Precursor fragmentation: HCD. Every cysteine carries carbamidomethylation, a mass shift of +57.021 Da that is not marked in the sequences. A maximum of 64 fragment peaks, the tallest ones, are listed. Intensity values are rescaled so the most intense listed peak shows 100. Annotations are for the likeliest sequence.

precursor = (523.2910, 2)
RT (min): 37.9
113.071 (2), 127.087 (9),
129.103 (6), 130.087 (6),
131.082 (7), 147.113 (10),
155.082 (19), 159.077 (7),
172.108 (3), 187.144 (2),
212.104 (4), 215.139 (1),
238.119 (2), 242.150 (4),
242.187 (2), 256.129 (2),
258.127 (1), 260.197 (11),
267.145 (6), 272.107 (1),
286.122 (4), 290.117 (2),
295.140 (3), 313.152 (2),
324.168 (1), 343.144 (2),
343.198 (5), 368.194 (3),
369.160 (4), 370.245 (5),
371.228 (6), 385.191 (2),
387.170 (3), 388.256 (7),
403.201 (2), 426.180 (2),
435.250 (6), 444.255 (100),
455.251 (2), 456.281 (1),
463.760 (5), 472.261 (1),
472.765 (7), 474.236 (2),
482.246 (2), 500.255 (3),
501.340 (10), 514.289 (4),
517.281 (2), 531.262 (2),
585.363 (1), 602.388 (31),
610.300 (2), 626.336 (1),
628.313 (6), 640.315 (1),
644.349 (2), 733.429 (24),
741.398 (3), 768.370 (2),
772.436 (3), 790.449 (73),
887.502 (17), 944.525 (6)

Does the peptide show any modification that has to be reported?
Negative.

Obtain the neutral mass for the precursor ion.
With 1.00728 as the proton mass, (m/z − 1.00728) × 2 = 1044.567 Da.

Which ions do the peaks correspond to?
127.087	internal GP-CO
129.103	y1-H2O
130.087	y1-NH3
131.082	a2
147.113	y1
155.082	internal GP
159.077	b2
187.144	internal TL-CO
212.104	internal GPG
215.139	internal TL
238.119	b3-H2O
242.150	internal LQ
242.187	y2-H2O
256.129	b3
260.197	y2
272.107	internal GMT-H2O
286.122	internal PGM
290.117	internal GMT
295.140	b4-H2O
313.152	b4
343.144	internal GPGM
343.198	internal TLQ
370.245	y3-H2O
371.228	y3-NH3
387.170	internal PGMT
388.256	y3
403.201	internal GMTL
426.180	b5-H2O
435.250	y8-H2O^2
444.255	y8^2
456.281	internal TLQL
463.760	y9-H2O^2
472.765	y9^2
474.236	internal MTLQ
500.255	internal PGMTL
501.340	y4
514.289	p-H2O^2
585.363	y5-NH3
602.388	y5
628.313	internal PGMTLQ
640.315	b7-H2O
733.429	y6
768.370	b8-H2O
772.436	y7-H2O
790.449	y7
887.502	y8
944.525	y9

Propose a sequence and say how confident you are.
TGPGMTLQLK, high

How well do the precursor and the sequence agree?
Since the calculated m/z is 523.2892, the error works out to +3.5 ppm.

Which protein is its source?
Surfactant-associated protein 2 (SFTA2, Q6UW10), residues 20 to 29.

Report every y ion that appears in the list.
y1, y2, y3, y4, y5, y6, y7, y8 and y9.

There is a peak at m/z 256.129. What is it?
Peak m/z 256.129 -> b3: the first 3 residues (TGP), charge 1+.